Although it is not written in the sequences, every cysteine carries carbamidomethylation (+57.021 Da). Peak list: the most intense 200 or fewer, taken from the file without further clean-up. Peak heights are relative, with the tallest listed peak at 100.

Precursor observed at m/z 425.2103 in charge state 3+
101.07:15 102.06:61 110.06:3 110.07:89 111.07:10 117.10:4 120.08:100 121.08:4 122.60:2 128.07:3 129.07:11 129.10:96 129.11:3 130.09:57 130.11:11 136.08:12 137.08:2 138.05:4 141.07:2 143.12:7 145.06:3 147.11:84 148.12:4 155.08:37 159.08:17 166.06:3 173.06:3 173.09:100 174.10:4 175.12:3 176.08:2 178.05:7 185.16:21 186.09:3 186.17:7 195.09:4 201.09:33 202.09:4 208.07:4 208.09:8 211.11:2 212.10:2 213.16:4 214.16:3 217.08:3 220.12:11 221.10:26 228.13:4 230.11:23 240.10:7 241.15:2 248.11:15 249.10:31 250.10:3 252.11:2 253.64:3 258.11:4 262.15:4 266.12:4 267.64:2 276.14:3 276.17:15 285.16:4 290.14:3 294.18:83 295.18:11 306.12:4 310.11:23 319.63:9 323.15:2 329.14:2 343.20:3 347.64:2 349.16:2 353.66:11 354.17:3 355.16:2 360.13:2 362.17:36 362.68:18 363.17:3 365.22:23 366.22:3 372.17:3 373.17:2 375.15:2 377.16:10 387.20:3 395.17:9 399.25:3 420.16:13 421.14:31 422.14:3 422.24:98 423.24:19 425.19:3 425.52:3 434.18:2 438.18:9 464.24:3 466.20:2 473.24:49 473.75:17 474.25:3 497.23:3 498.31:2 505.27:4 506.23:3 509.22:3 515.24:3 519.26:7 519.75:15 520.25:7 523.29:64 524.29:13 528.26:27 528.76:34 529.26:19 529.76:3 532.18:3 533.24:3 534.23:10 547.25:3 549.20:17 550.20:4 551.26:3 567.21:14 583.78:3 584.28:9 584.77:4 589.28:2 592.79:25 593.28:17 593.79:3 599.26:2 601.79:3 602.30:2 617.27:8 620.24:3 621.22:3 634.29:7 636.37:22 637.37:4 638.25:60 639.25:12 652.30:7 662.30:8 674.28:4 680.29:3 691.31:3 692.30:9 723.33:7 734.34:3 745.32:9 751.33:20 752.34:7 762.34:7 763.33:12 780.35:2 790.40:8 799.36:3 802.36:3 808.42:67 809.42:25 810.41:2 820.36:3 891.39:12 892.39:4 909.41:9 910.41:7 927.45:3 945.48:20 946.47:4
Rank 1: AEQHGDLTGAFK - 99%
PTMs: none; Elemental formula: C55H84N16O19; Monoisotopic mass: 1272.6099 Da; Share of listed intensity explained: 71%; Cleavages seen: 10 of 11; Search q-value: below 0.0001; Protein: Protein GrpE (grpE, A0A9R0P7P7); Taxon: Amycolatopsis mediterranei; Measured neutral mass: 1272.609 Da; Residues whose order the peaks leave open: G5-D6
Ions assigned: 120.08 -> imm. F; 173.09 -> a_2; 422.24 -> y_4; 129.10 -> y_1-H2O; 110.07 -> imm. H; 147.11 -> y_1; 294.18 -> y_2; 808.42 -> y_8; 523.29 -> y_5; 102.06 -> imm. E; 638.25 -> b_6; 130.09 -> y_1-NH3; 473.24 -> y_9++; 528.76 -> y_10-NH3++; 201.09 -> b_2; 528.26 -> y_10-H2O++; 809.42 -> y_8 isotope; 592.79 -> y_11-H2O++; 230.11 -> int. TGA; 365.22 -> y_3; 310.11 -> int. HGD; 636.37 -> y_6; 945.48 -> y_9; 423.24 -> y_4 isotope; 529.26 -> y_10-NH3++ isotope; 159.08 -> int. TG; 473.75 -> y_9++ isotope; 593.28 -> y_11-H2O++ isotope; 276.17 -> y_2-H2O; 101.07 -> imm. Q; 524.29 -> y_5 isotope; 639.25 -> b_6 isotope; 891.39 -> b_9-H2O; 129.07 -> int. GA; 295.18 -> y_2 isotope; 130.11 -> y_1-H2O isotope; 111.07 -> imm. H isotope; 377.16 -> int. EQH-H2O; 438.18 -> int. QHGD; 909.41 -> b_9; 319.63 -> b_6++; 395.17 -> int. EQH; 790.40 -> y_8-H2O; 910.41 -> b_9 isotope; 240.10 -> int. EQ-H2O; 174.10 -> a_2 isotope; 262.15 -> y_5++; 258.11 -> int. EQ; 266.12 -> int. QH; 505.27 -> y_5-H2O; 202.09 -> b_2 isotope; 148.12 -> y_1 isotope; 892.39 -> b_9-H2O isotope; 121.08 -> imm. F isotope; 195.09 -> int. HG; 529.76 -> y_10-NH3++ 2nd isotope; 621.22 -> b_6-NH3; 620.24 -> b_6-H2O; 276.14 -> int. GAF; 173.06 -> int. GD; 593.79 -> y_11-H2O++ 2nd isotope; 366.22 -> y_3 isotope; 474.25 -> y_9++ 2nd isotope; 601.79 -> y_11++; 145.06 -> int. GD-CO; 343.20 -> int. LTGA; 464.24 -> y_9-H2O++; 212.10 -> int. TGA-H2O; 466.20 -> b_4; 329.14 -> b_3; 323.15 -> int. QHG; 141.07 -> int. TG-H2O

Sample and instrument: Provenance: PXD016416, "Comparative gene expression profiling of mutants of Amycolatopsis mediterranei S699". The sample was sourced from Amycolatopsis mediterranei S699. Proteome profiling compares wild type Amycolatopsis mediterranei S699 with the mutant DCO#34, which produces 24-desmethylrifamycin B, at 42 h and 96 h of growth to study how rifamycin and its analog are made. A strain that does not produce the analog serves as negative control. Sample conditions: material: cells. The digestion used trypsin. The mass spectrometer was Q Exactive.